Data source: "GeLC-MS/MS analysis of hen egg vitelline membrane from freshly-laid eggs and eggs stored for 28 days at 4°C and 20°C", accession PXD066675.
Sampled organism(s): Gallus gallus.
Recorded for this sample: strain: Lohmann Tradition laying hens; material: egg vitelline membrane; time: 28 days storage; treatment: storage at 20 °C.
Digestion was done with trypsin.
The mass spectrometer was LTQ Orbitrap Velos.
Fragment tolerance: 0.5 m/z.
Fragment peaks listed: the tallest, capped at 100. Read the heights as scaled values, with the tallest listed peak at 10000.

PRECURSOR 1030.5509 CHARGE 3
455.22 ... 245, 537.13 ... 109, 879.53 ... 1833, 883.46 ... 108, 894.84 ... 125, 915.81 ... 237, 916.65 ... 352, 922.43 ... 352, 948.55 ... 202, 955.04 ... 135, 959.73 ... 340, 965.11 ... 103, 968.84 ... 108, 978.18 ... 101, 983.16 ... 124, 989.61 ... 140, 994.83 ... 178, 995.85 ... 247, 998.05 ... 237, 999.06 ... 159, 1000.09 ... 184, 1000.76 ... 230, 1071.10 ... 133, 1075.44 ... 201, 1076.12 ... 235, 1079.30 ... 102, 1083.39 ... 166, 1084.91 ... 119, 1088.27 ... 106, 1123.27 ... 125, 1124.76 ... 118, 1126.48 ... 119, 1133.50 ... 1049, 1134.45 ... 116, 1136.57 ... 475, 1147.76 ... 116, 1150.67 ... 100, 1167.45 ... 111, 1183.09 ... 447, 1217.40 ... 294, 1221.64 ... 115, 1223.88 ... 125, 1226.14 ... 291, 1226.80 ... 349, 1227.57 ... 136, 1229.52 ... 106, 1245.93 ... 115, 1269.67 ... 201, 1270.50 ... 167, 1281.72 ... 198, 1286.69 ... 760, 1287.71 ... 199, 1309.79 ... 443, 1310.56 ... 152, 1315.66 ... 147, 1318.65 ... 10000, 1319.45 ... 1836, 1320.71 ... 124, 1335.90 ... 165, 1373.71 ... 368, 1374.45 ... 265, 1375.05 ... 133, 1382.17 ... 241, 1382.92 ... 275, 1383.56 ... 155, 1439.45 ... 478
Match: NVLQPSSVDSQTAMVLVNAIVFKGLW[Oxidation]EK [very low]; NVLQPSSVDSQTAM[Oxidation]VLVNAIVFKGLWEK [very low]
Too few site-determining ions to place the modification firmly.
Marked peaks for the first candidate: 455.22 [b(4)], 879.53 [y(24)^3+], 922.43 [b(9)-18], 1133.50 [y(20)^2+], 1226.14 [y(22)^2+], 1269.67 [y(23)^2+], 1318.65 [y(24)^2+], 1382.17 [y(25)^2+]